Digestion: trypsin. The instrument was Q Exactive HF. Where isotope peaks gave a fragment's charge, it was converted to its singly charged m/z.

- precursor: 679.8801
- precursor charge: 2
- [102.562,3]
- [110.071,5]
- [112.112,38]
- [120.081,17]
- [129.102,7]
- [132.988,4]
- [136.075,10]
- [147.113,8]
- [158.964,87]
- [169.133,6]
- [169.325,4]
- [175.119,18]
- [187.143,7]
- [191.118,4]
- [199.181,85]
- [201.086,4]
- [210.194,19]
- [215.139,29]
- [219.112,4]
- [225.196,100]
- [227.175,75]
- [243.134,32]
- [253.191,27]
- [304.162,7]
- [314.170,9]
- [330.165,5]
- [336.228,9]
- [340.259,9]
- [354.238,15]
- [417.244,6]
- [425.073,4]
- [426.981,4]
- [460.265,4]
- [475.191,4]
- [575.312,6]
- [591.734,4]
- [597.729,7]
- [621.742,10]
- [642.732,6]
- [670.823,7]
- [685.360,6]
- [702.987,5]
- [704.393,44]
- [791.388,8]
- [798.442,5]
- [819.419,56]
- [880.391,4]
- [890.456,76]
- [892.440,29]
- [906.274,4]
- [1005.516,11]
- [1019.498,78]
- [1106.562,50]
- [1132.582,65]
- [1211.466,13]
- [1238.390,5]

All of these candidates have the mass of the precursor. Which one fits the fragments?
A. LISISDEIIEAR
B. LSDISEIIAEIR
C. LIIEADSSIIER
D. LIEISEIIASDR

The answer is C. The number of matched b and y ions is 3 for A, 2 for B, 10 for C and 4 for D.

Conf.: 99%
Assignments:
m/z 175.119: y1
m/z 304.162: y2
m/z 417.244: y3
m/z 704.393: y6
m/z 819.419: y7
m/z 890.456: y8
m/z 1019.498: y9
m/z 1132.582: y10
m/z 227.175: b2
m/z 340.259: b3
m/z 199.181: a2
m/z 201.086: int EA
m/z 215.139: int IE-CO
m/z 243.134: int IE
m/z 314.170: int IEA